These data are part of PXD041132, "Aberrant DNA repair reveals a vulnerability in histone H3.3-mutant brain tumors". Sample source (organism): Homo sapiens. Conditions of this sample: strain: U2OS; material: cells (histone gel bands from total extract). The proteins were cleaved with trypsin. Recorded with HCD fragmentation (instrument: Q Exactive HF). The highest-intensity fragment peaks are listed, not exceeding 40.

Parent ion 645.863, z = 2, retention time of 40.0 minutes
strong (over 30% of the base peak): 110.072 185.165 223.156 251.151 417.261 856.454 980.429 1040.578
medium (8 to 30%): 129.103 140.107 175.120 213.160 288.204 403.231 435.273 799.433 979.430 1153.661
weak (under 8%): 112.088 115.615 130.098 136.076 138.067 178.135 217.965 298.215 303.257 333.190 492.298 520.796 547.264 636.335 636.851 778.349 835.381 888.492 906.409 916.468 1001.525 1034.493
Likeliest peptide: HIK(+56.03)GPK(+56.03)DVER
Confidence: probable
Modified residues: propionylation on K3 and propionylation on K6
Chemical formula: C57H95N17O17
Intensity explained: 68%
Bond coverage: 6 of 9
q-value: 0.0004
Protein match: Translational activator of cytochrome c oxidase 1 (TACO1, Q9BSH4)
Protein positions: 68-77
Species: Homo sapiens
Peak assignments: 1040.58: y8 | 223.16: a2 | 110.07: immonium H | 856.45: y7 | 251.15: b2 | 417.26: b3-18 | 175.12: y1 | 1153.66: y9 | 403.23: y3 | 799.43: y6 | 435.27: b3 | 520.80: y8^2+ | 888.49: b7 | 112.09: immonium R-17 | 298.22: int IK(+56.03) | 492.30: b4